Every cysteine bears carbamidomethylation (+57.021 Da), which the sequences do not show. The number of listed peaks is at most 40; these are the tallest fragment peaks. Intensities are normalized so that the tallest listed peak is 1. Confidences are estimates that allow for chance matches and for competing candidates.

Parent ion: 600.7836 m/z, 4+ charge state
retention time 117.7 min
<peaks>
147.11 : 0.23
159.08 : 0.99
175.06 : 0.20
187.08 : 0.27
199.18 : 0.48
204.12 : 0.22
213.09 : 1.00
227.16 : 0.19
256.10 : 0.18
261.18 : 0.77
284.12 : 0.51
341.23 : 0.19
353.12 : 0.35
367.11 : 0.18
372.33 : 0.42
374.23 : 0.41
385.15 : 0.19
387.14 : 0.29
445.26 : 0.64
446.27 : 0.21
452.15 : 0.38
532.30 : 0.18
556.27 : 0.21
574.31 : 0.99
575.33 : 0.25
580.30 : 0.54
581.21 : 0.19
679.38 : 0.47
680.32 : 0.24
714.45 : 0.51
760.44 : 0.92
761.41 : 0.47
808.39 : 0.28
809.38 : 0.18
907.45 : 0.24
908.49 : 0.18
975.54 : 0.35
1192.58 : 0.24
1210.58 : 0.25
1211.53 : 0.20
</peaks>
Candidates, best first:
  SQHVQVEEGSEPDAFWEALGGK (confidence 99%)
Modified residues: none | Formula: C105H154N28O37 | Theoretical neutral mass: 2399.1030 Da | Matched intensity: 68% | Protein: Gelsolin (Gsn, P13020) | Location: 625-646 | Taxon: Mus musculus | Measured neutral mass: 2399.105 Da | Order not shown by the fragments: S1-H3, E8-E11, P12-A14
What each peak is: 147.11: y1, 204.12: y2, 261.18: y3, 374.23: y4, 445.26: y5, 574.31: y6, 760.44: y7, 907.45: y8, 353.12: b3, 452.15: b4, 580.30: b5, 679.38: b6, 808.39: b7, 1210.58: b11, 187.08: y2-NH3, 556.27: y6-H2O, 1192.58: b11-H2O, 159.08: imm(W), 446.27: y5 iso1, 575.33: y6 iso1, 581.21: b5 iso1, 680.32: b6 iso1, 761.41: y7 iso1, 809.38: b7 iso1, 908.49: y8 iso1, 1211.53: b11 iso1

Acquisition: Material from Mus musculus was analysed. For digestion, trypsin was used. Expect fragment mass errors of up to 0.5 m/z.